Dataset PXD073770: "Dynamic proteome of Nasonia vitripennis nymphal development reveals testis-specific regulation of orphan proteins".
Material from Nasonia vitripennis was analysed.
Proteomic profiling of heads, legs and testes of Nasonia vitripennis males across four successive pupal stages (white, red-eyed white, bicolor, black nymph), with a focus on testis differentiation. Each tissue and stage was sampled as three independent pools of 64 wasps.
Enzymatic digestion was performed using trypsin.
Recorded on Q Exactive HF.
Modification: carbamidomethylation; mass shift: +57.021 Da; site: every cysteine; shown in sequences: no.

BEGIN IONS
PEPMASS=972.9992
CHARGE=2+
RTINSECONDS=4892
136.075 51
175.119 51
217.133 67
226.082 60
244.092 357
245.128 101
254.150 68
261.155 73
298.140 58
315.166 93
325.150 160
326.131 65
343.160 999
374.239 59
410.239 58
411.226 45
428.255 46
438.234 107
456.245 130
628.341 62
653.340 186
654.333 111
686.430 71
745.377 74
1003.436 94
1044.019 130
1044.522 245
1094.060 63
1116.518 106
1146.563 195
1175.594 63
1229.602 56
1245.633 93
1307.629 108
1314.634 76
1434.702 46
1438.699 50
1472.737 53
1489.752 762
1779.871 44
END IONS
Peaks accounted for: 261.155 y2; 374.239 y3; 1146.563 y10; 1245.633 y11; 1489.752 y13; 745.377 y13^2+; 244.092 b2; 343.160 b3; 456.245 b4; 1472.737 y13-NH3; 226.082 b2-H2O; 325.150 b3-H2O; 326.131 b3-NH3; 438.234 b4-H2O; 315.166 a3; 217.133 int. PF-CO; 245.128 int. PF
Call: QDVIPFVSEEDQALLNK, very strong
Modifications: none
Chemical formula: C86H137N21O30
Calculated mass: 1943.9840 Da
Explained intensity: 65%
Bond coverage: 7 of 16
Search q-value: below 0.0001
Observed mass: 1943.984 Da
Order taken from the database: Q1-D2, P5-F6, S8-L14, N16-K17